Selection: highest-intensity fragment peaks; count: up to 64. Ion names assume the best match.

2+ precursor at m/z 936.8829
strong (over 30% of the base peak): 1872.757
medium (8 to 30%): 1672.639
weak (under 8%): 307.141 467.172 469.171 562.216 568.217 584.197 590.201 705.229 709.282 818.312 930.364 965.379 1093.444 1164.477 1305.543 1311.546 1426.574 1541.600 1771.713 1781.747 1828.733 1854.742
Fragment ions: 307.14 = y2 +C(cam)K, 467.17 = y3 +C(cam), 568.22 = y4 +T, 705.23 = y5 +D(na), 818.31 = y6 +L, 965.38 = y7 +F, 1093.44 = y8 +Q, 1164.48 = y9 +A, 1311.55 = y10 +F, 1426.57 = y11 +D, 1541.60 = y12 +D, 1672.64 = y13 +M, 1771.71 = y14 +V, 562.22 = b5, 709.28 = b6 +F, 1305.54 = b11, 1872.76 = precursor
Best candidate: TVMDDFAQFLDTC(cam)C(cam)K + a sodium ion in place of a proton (+21.982 Da) (site open) (confidence 0.90)
Protein's organism: Mus musculus
Measured neutral mass: 1871.751 Da

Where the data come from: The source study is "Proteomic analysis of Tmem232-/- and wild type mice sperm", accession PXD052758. Source species: Mus musculus. Sample conditions: material: sperm from caudal epididymis; time: 8 weeks old; multiplexed genotypes: Tmem232 knockout and wild type. Digest: trypsin. The instrument was timsTOF Pro. Processing: isotope clusters collapsed and converted to charge 1; other peaks left as measured.